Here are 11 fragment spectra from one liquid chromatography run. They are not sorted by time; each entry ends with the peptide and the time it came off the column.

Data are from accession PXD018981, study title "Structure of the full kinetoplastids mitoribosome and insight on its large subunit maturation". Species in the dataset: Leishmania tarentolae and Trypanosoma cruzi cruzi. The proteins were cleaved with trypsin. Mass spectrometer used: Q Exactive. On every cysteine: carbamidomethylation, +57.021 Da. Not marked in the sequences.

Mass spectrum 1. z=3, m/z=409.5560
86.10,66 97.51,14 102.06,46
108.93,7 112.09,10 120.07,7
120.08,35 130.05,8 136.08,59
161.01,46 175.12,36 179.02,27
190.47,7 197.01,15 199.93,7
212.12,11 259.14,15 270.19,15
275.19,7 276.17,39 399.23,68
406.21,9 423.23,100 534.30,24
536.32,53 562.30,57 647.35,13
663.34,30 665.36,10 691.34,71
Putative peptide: RIEYELFTR
Assignment confidence: confident
Matched peaks: immonium L/I = 86.10 | immonium E = 102.06 | immonium R-NH3 = 112.09 | immonium F = 120.08 | immonium Y = 136.08 | y1+ = 175.12 | y3++ = 212.12 | y2-NH3+ = 259.14 | b2+ = 270.19 | y2+ = 276.17 | b3+ = 399.23 | y3-NH3+ = 406.21 | y3+ = 423.23 | a4+ = 534.30 | y4+ = 536.32 | b4+ = 562.30 | y5-H2O+ = 647.35 | a5+ = 663.34 | y5+ = 665.36 | b5+ = 691.34
tR = 91.1 min

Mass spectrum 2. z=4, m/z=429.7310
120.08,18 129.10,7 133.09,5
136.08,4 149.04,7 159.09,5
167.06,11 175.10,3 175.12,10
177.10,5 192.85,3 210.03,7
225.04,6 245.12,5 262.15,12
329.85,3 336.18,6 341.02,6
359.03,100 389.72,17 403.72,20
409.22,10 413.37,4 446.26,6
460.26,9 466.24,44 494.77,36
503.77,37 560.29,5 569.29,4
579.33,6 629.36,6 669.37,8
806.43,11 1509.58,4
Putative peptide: VERVGQHISMIGFSR
Assignment confidence: confident
Matched peaks: immonium F = 120.08 | y1+ = 175.12 | y2-NH3+ = 245.12 | y2+ = 262.15 | b9+++ = 336.18 | b7++ = 403.72 | y3+ = 409.22 | b8++ = 460.26 | y4+ = 466.24 | b9-H2O++ = 494.77 | b9++ = 503.77 | b10-H2O++ = 560.29 | b10++ = 569.29 | y5+ = 579.33 | b6+ = 669.37 | b7+ = 806.43
tR = 82.5 min

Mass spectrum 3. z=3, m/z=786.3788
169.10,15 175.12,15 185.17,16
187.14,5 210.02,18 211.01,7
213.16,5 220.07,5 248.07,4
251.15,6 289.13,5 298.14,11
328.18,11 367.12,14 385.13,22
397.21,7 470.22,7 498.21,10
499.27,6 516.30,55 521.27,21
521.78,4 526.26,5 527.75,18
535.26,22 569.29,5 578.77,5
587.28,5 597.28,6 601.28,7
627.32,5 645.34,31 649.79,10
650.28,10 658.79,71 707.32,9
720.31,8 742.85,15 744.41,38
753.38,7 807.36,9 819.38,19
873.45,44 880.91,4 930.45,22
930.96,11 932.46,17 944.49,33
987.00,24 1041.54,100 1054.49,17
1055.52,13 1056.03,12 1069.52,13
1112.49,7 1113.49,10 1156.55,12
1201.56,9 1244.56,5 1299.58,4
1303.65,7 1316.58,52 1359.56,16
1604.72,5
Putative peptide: CSHLVRWDFDPAEVEPIMR
Assignment confidence: confident
Matched peaks: int(PA) = 169.10 | y1+ = 175.12 | int(LV-CO) = 185.17 | int(LV) = 213.16 | a2+ = 220.07 | b2+ = 248.07 | int(HL) = 251.15 | y2-NH3+ = 289.13 | int(PAE) = 298.14 | b3-H2O+ = 367.12 | b3+ = 385.13 | int(PAEV) = 397.21 | a4+ = 470.22 | b4+ = 498.21 | y4-NH3+ = 499.27 | y4+ = 516.30 | y9++ = 521.27 | b8++ = 527.75 | b5+ = 597.28 | b9++ = 601.28 | y5-H2O+ = 627.32 | y5+ = 645.34 | b10-H2O++ = 649.79 | b10-NH3++ = 650.28 | b10++ = 658.79 | b11++ = 707.32 | b12++ = 742.85 | y6+ = 744.41 | b6+ = 753.38 | b13++ = 807.36 | y7+ = 873.45 | y14++ = 880.91 | y15++ = 930.45 | y8+ = 944.49 | y16++ = 987.00 | y9+ = 1041.54 | b8+ = 1054.49 | y17++ = 1055.52 | y10+ = 1156.55 | b9+ = 1201.56 | y11+ = 1303.65 | b10+ = 1316.58 | y13+ = 1604.72
tR = 128.5 min

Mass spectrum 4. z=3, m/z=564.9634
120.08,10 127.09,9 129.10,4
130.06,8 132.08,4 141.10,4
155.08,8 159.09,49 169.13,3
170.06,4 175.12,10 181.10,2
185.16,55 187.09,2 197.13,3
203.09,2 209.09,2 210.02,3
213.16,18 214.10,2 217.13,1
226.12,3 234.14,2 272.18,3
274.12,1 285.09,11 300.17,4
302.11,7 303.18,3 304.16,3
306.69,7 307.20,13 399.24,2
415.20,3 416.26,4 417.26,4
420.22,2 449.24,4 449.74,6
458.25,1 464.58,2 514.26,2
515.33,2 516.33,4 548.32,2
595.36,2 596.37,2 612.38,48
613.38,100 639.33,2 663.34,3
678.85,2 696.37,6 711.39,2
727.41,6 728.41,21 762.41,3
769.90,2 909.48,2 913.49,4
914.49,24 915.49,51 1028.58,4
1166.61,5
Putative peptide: GPFPQSGIFVDKWSK
Assignment confidence: confident
Matched peaks: immonium F = 120.08 | a2+ = 127.09 | y1-H2O+ = 129.10 | b2+ = 155.08 | immonium W = 159.09 | y2+ = 234.14 | y3+ = 420.22 | y12+++ = 464.58 | y4+ = 548.32 | y11-NH3++ = 639.33 | y5+ = 663.34 | y12++ = 696.37 | y6+ = 762.41 | y13++ = 769.90 | y7+ = 909.48 | y10+ = 1166.61
tR = 115.1 min

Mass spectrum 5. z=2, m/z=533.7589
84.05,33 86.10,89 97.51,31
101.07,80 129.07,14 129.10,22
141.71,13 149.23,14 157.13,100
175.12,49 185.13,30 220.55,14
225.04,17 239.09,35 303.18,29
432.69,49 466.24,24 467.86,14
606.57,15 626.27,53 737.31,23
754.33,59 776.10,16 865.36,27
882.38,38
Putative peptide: ALQQCYQR
Assignment confidence: confident
Matched peaks: immonium Q-NH3 = 84.05 | immonium L/I = 86.10 | immonium Q = 101.07 | a2+ = 157.13 | y1+ = 175.12 | b2+ = 185.13 | y2+ = 303.18 | y3+ = 466.24 | y4+ = 626.27 | y5+ = 754.33 | y6-NH3+ = 865.36 | y6+ = 882.38
tR = 37.4 min

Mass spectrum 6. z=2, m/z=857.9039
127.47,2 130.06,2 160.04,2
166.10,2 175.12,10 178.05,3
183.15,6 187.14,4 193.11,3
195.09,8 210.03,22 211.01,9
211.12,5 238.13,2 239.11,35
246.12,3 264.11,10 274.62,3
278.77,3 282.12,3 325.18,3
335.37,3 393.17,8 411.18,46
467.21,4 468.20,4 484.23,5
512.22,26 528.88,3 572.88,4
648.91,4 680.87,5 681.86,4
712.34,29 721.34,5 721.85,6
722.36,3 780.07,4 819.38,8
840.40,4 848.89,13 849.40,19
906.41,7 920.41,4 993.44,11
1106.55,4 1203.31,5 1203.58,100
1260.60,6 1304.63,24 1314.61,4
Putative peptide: SWHTPLSSPTMWER
Assignment confidence: confident
Matched peaks: y1+ = 175.12 | int(HT-CO) = 211.12 | int(HT) = 239.11 | a2+ = 246.12 | b3-H2O+ = 393.17 | b3+ = 411.18 | a4+ = 484.23 | b4+ = 512.22 | y12-H2O++ = 712.34 | y12++ = 721.34 | y12++ isotope = 721.85 | b6+ = 722.36 | y6+ = 819.38 | p-H2O++ = 848.89 | p-H2O++ isotope = 849.40 | y7+ = 906.41 | y8+ = 993.44 | y10+ = 1203.58 | y11+ = 1304.63
tR = 109.2 min

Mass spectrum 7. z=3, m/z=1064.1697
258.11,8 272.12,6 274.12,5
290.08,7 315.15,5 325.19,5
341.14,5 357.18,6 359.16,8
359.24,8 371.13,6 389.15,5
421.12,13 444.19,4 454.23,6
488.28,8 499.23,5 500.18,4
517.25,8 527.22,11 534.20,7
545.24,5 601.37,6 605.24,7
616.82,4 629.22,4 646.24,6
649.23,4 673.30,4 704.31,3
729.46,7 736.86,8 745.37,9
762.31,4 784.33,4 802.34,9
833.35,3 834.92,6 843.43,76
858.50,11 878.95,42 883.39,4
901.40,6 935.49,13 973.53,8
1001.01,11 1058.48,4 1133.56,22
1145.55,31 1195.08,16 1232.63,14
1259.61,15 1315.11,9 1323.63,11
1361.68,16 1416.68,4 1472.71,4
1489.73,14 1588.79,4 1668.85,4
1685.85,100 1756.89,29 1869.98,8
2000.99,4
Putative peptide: GVDSWQEVCEMLAPVQEVCDEKIEALR
Assignment confidence: confident
Matched peaks: int(QE) = 258.11 | b3+ = 272.12 | int(SW) = 274.12 | int(CE) = 290.08 | int(WQ) = 315.15 | int(PVQ) = 325.19 | b4-H2O+ = 341.14 | int(QEV) = 357.18 | b4+ = 359.16 | y3+ = 359.24 | int(DSW-H2O) = 371.13 | int(DSW) = 389.15 | int(CEM) = 421.12 | int(WQE) = 444.19 | int(PVQE) = 454.23 | y4+ = 488.28 | b5-H2O+ = 527.22 | int(CEML) = 534.20 | b5+ = 545.24 | y5+ = 601.37 | y10++ = 616.82 | b6+ = 673.30 | y6+ = 729.46 | y12-NH3++ = 736.86 | y12++ = 745.37 | b7-H2O+ = 784.33 | b7+ = 802.34 | y14-NH3++ = 834.92 | y14++ = 843.43 | y7+ = 858.50 | y15++ = 878.95 | b8-H2O+ = 883.39 | b8+ = 901.40 | y16++ = 935.49 | y8+ = 973.53 | y17++ = 1001.01 | p-NH3+++ = 1058.48 | y9+ = 1133.56 | y19++ = 1145.55 | y20++ = 1195.08 | y10+ = 1232.63 | y21++ = 1259.61 | y22-NH3++ = 1315.11 | y22++ = 1323.63 | y11+ = 1361.68 | y23++ = 1416.68 | y12-NH3+ = 1472.71 | y12+ = 1489.73 | y13+ = 1588.79 | y14+ = 1685.85 | y15+ = 1756.89 | y16+ = 1869.98 | y17+ = 2000.99
tR = 137.5 min

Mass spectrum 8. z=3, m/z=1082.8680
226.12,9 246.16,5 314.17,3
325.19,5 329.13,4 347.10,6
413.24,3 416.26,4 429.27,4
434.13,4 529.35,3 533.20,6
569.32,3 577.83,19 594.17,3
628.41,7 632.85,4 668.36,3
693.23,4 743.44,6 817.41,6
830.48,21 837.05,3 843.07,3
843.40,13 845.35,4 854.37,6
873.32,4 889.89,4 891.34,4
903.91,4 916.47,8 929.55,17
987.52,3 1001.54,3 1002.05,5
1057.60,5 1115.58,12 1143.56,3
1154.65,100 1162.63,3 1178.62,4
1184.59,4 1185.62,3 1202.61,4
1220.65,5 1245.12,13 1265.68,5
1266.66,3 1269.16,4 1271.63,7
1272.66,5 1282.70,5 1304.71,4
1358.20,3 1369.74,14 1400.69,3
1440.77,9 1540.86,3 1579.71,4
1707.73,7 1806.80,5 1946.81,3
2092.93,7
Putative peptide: VSCADCPTPYAKDLEVASQPQVSDVLAVAR
Assignment confidence: confident
Matched peaks: int(QP) = 226.12 | y2+ = 246.16 | int(PQV) = 325.19 | b3-H2O+ = 329.13 | int(CAD) = 347.10 | int(LEVA) = 413.24 | y4+ = 416.26 | int(SCAD) = 434.13 | y5+ = 529.35 | b5+ = 533.20 | y11-NH3++ = 569.32 | y11++ = 577.83 | y6+ = 628.41 | y12-H2O++ = 632.85 | b6+ = 693.23 | y7+ = 743.44 | y8+ = 830.48 | b15-H2O++ = 845.35 | b15++ = 854.37 | b8-H2O+ = 873.32 | b8+ = 891.34 | b16++ = 903.91 | y9+ = 929.55 | y10+ = 1057.60 | y11+ = 1154.65 | y22++ = 1178.62 | y23-NH3++ = 1220.65 | y12-NH3+ = 1265.68 | y24-NH3++ = 1269.16 | y12+ = 1282.70 | y13+ = 1369.74 | y14+ = 1440.77 | b15+ = 1707.73 | b16+ = 1806.80 | b19+ = 2092.93
tR = 131.6 min

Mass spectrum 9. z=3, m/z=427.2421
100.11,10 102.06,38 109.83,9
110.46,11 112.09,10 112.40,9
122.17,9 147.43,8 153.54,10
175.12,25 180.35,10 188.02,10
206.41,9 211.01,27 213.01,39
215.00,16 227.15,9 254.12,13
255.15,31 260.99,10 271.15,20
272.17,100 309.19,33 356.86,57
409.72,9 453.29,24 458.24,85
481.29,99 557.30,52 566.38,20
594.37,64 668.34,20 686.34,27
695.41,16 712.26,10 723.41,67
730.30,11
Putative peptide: NRPLLEVGEPR
Assignment confidence: confident
Matched peaks: immonium E = 102.06 | immonium R-NH3 = 112.09 | y1+ = 175.12 | b2-NH3+ = 254.12 | y2-NH3+ = 255.15 | b2+ = 271.15 | y2+ = 272.17 | a4+ = 453.29 | y4+ = 458.24 | b4+ = 481.29 | y5+ = 557.30 | a5+ = 566.38 | b5+ = 594.37 | y6-H2O+ = 668.34 | y6+ = 686.34 | b6+ = 723.41
tR = 66.6 min

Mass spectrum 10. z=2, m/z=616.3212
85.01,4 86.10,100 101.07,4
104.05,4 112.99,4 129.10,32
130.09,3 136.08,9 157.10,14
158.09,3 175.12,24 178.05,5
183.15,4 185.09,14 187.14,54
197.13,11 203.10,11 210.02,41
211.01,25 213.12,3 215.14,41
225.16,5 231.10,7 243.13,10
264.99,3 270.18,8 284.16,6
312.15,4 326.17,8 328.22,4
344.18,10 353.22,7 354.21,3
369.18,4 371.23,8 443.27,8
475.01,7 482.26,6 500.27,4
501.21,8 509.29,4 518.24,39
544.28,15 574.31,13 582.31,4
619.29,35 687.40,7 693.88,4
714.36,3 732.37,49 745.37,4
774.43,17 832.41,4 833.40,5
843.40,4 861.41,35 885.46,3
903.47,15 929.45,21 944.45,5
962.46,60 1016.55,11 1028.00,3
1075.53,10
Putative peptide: GVITELTPMDR
Assignment confidence: confident
Matched peaks: immonium L/I = 86.10 | immonium M = 104.05 | a2+ = 129.10 | b2+ = 157.10 | y1-NH3+ = 158.09 | y1+ = 175.12 | int(IT-CO) = 187.14 | int(IT-H2O) = 197.13 | int(TE-CO) = 203.10 | int(IT) = 215.14 | int(TE) = 231.10 | int(EL) = 243.13 | b3+ = 270.18 | int(ITE-H2O) = 326.17 | int(ITE) = 344.18 | b4-H2O+ = 353.22 | b4+ = 371.23 | b5-H2O+ = 482.26 | b5+ = 500.27 | y4-NH3+ = 501.21 | y4+ = 518.24 | y5+ = 619.29 | y6-H2O+ = 714.36 | y6+ = 732.37 | y7-H2O+ = 843.40 | y7+ = 861.41 | y8-H2O+ = 944.45 | y8+ = 962.46
tR = 97.0 min

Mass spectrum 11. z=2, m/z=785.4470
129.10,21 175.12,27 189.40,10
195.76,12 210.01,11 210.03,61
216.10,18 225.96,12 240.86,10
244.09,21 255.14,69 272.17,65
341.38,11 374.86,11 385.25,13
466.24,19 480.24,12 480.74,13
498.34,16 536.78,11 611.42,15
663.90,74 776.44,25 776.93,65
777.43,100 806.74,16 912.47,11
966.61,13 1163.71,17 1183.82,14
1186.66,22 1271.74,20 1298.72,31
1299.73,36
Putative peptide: NEFGRQNILLLPR
Assignment confidence: confident
Matched peaks: y1+ = 175.12 | a2+ = 216.10 | b2+ = 244.09 | y2-NH3+ = 255.14 | y2+ = 272.17 | y3+ = 385.25 | b8++ = 480.24 | b8++ isotope = 480.74 | y4+ = 498.34 | b9++ = 536.78 | y5+ = 611.42 | y11++ = 663.90 | p-H2O++ = 776.44 | p-NH3++ = 776.93 | p-NH3++ isotope = 777.43 | y8+ = 966.61 | b11+ = 1298.72 | b11+ isotope = 1299.73
tR = 105.1 min